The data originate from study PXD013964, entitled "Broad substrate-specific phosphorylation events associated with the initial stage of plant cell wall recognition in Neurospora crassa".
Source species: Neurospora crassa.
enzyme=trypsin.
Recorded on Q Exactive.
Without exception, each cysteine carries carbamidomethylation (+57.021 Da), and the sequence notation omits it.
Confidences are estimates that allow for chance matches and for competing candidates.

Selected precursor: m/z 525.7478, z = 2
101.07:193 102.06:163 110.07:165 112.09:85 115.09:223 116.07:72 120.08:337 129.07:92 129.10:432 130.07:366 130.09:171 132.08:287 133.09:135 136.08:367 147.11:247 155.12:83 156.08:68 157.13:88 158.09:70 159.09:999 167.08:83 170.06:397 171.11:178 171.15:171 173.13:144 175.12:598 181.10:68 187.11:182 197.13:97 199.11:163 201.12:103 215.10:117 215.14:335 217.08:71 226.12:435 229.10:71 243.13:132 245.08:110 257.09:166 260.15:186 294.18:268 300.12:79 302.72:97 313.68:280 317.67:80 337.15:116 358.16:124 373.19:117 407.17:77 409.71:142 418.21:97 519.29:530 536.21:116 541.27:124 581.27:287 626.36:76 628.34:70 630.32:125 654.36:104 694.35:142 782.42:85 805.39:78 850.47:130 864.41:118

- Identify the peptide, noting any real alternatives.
  WSEEPQFK (99%)

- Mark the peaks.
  {"imm. Q": 101.07, "imm. E": 102.06, "imm. F": 120.08, "y1-H2O": 129.10, "y1-NH3": 130.09, "y1": 147.11, "imm. W": 159.09, "y4 2+": 260.15, "y2": 294.18, "int. PQF": 373.19, "y4": 519.29, "y5-H2O": 630.32, "y7": 864.41}

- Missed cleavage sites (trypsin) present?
  Zero.